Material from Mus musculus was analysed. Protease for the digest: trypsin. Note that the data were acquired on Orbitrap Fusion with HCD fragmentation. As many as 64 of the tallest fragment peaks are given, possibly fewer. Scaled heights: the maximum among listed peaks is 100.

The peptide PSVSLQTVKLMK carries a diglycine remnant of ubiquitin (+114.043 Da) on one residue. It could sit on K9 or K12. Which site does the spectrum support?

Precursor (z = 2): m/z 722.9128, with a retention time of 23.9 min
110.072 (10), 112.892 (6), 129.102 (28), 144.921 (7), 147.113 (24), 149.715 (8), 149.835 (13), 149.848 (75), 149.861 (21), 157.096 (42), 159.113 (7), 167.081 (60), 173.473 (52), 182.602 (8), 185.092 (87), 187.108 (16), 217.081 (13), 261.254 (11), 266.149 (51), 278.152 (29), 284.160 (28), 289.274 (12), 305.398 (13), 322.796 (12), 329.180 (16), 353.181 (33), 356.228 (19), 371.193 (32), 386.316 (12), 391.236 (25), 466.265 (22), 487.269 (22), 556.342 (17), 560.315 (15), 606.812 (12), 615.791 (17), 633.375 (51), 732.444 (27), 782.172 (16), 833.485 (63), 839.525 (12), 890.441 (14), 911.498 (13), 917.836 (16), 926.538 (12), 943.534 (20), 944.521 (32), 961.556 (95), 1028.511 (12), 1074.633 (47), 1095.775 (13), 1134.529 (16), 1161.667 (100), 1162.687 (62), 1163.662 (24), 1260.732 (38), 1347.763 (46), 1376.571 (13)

Site: K9. Peptide: PSVSLQTVK[+114.0429]LMK. Looking at y1+ at 147.113, y2+ at 278.152 and y3+ at 391.236, the match is with K9, not with K12.

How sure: confident
Labelled peaks: 147.113 is y1+, 278.152 is y2+, 391.236 is y3+, 633.375 is y4+, 732.444 is y5+, 833.485 is y6+, 961.556 is y7+, 1074.633 is y8+, 1161.667 is y9+, 1260.732 is y10+, 1347.763 is y11+, 185.092 is b2+, 284.160 is b3+, 371.193 is b4+, 129.102 is y1-H2O+, 943.534 is y7-H2O+, 944.521 is y7-NH3+, 167.081 is b2-H2O+, 266.149 is b3-H2O+, 353.181 is b4-H2O+, 466.265 is b5-H2O+, 157.096 is a2+, 159.113 is int(SV-CO), 187.108 is int(SV), 329.180 is int(SLQ), 356.228 is int(K[+114.0429]L), 487.269 is int(K[+114.0429]LM), 556.342 is int(TVK[+114.0429]L)